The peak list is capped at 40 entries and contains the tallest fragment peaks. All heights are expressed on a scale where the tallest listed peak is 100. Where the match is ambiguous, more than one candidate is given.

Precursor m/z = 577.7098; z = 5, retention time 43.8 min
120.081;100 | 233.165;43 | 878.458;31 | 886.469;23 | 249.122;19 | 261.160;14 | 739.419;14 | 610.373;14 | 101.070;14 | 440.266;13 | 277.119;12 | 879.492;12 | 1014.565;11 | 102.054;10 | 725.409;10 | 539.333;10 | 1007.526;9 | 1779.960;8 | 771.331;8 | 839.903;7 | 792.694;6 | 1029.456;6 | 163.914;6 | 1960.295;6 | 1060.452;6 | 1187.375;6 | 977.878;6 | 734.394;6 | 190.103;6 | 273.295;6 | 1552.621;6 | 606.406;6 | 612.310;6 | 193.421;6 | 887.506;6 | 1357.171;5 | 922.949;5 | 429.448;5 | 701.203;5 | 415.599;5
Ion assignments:
440.266 y4
539.333 y5
610.373 y6
739.419 y7
886.469 y8
261.160 b2
233.165 a2
277.119 int FE
612.310 int PERASA
101.070 immonium Q
102.054 immonium E
120.081 immonium F
ID: FLPERASAILNRM(ox)QNIQFEAVVGHK
Probability: 0.90
PTMs: oxidation on M13 | Share of listed intensity explained: 55% | Protein match: 17-beta-hydroxysteroid dehydrogenase 13 (HSD17B13, Q7Z5P4) | Protein positions: 272-296 | Neutral mass: 2883.513 Da

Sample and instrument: The material is from Homo sapiens. Proteolysis was carried out with trypsin. Ions fragmented via HCD.